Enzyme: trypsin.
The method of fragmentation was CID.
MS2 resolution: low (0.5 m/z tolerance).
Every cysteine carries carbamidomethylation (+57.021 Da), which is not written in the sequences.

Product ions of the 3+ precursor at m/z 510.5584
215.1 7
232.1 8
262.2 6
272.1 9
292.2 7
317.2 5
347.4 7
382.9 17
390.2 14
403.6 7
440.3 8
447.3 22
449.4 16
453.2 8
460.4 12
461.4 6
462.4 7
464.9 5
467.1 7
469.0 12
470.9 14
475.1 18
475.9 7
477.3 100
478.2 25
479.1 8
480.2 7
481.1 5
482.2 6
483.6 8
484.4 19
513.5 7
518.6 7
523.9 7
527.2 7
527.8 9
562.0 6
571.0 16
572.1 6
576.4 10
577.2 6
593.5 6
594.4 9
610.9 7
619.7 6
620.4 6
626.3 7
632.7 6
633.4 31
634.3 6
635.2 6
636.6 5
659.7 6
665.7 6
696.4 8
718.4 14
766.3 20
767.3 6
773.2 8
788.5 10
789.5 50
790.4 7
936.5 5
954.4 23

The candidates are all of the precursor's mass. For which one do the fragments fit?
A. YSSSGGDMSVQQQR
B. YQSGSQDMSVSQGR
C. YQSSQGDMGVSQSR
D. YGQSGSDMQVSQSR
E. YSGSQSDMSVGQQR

Result: C, YQSSQGDMGVSQSR. Totals of matched b and y ions: 1 for A, 10 for B, 15 for C, 6 for D and 2 for E.

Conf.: 99%
Assigned peaks: 262.2 (y2+); 292.2 (b2+); 382.9 (y7++); 390.2 (y3+); 440.3 (y8++ or b8-H2O++); 449.4 (b8++); 469.0 (y9++ or b9-H2O++); 477.3 (y4+); 478.2 (y4+ 13C); 571.0 (b11++); 576.4 (y5+); 594.4 (b5+); 633.4 (y6+); 766.3 (b7+); 767.3 (b7+ 13C); 936.5 (y9+); 954.4 (b9+)